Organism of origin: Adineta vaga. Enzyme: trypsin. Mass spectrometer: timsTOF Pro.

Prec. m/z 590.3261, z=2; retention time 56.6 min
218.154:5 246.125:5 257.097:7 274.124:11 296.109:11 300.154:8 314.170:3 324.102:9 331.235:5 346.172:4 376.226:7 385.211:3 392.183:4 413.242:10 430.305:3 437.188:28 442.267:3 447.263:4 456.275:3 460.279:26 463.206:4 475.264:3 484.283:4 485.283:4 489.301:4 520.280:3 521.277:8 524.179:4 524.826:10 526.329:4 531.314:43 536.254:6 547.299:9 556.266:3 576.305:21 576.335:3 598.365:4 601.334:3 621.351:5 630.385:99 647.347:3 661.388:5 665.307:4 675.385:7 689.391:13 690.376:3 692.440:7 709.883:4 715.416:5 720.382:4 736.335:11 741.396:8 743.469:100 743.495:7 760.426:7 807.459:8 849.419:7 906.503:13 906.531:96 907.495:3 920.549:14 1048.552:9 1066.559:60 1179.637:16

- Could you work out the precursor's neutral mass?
  Using (m/z − 1.00728) × 2, the mass is 1178.638 Da.

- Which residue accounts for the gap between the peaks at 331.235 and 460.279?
  A difference of 129.044 is observed; it matches glutamate (E), residue mass 129.043.

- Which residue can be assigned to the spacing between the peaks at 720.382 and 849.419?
  For a gap of 129.037, the match is glutamate (E), with residue mass 129.043.

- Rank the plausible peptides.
  IC[+57.0215]YIVAELAK - 0.99

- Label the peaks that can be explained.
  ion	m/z
y3	331.235
y4	460.279
y5	531.314
y6	630.385
y7	743.469
y8	906.531
y9	1066.559
b2	274.124
b3	437.188
b6	720.382
b7	849.419
y4-H2O	442.267
y9-H2O	1048.552
a2	246.125
C[+57.0215]Y-CO internal	296.109
VAE internal	300.154
AEL internal	314.170
C[+57.0215]Y internal	324.102
YIV internal	376.226
AELA internal	385.211
IVAE internal	413.242
YIVA internal	447.263
C[+57.0215]YIV internal	536.254

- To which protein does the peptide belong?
  IPO4/5-like TPR repeats domain-containing protein (XAT740_LOCUS31644, A0A815HM54, Adineta ricciae), residues 114 to 123; number of other genes with the same peptide: 2.

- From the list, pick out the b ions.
  b2, b3, b6 and b7.

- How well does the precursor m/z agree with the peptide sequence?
  From the calculated m/z, 590.3257, an error of +0.6 ppm follows.